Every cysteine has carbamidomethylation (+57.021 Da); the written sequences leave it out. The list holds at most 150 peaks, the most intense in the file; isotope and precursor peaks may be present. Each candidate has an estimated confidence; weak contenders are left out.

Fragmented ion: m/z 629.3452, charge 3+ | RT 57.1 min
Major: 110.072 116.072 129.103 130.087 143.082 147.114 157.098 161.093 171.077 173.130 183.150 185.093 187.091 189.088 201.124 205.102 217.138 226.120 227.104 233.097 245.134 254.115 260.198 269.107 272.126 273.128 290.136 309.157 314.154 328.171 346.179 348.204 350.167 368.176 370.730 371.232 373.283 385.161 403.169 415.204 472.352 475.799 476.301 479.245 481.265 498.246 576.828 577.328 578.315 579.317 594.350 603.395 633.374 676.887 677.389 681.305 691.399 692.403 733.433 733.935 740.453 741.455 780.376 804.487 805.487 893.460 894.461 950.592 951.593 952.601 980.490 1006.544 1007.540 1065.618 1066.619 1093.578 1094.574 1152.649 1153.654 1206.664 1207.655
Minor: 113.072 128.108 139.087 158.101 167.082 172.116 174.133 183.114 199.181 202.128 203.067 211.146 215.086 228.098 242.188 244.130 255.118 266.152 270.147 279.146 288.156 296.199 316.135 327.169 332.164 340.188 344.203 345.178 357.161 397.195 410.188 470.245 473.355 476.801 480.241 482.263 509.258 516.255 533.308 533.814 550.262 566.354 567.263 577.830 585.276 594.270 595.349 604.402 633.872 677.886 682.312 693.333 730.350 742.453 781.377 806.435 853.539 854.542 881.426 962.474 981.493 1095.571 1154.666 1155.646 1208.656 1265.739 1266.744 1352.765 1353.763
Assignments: imm. H 110.07, y1-H2O 129.10, y1-NH3 130.09, y1 147.11, a2 161.09, b2-H2O 171.08, b2 189.09, y2-H2O 242.19, y2 260.20, internal-SIS-H2O 270.15, b3-H2O 272.13, b3-H2O isotope 273.13, internal-SIS 288.16, b3 290.14, internal-MLS-H2O 314.15, internal-TML-H2O 328.17, internal-MLS 332.16, internal-MVL 344.20, internal-TML 346.18, internal-PIH 348.20, internal-HMV 368.18, y6++ 370.73, y6++ isotope 371.23, y3 373.28, b4-H2O 403.17, y4 472.35, y4 isotope 473.36, y8++ 475.80, y8++ isotope 476.30, y8++ 2nd isotope 476.80, internal-PIHM 479.25, internal-IHMV 481.27, internal-IHMV isotope 482.26, b5-H2O 516.26, y9++ 533.31, y9++ isotope 533.81, y10++ 576.83, y10++ isotope 577.33, y10++ 2nd isotope 577.83, internal-PIHMV 578.32, internal-PIHMV isotope 579.32, y5 603.40, y5 isotope 604.40, y11++ 633.37, y11++ isotope 633.87, y12++ 676.89, y12++ isotope 677.39, y12++ 2nd isotope 677.89, internal-PIHMVL 691.40, internal-PIHMVL isotope 692.40, y13++ 733.43, y13++ isotope 733.94, y6 740.45, y6 isotope 741.46, y6 2nd isotope 742.45, y7 853.54, y7 isotope 854.54, y8 950.59, y8 isotope 951.59, y8 2nd isotope 952.60, y9 1065.62, y9 isotope 1066.62, y10 1152.65, y10 isotope 1153.65, y10 2nd isotope 1154.67, y11 1265.74, y11 isotope 1266.74, y12 1352.77, y12 isotope 1353.76
First choice: STTMLSISDPIHMVLIK
Reliability: very strong, 99%
Could also be: none found
Mass error: +4.5 ppm
Intensity explained: 55%
Source protein: Centrosomal protein of 76 kDa (CEP76, Q8TAP6)
Position in protein: 182-198
Neutral mass: 1885.014 Da
Order taken from the database: S1-T2

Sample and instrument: The specimen is from Homo sapiens. Fragmentation = HCD.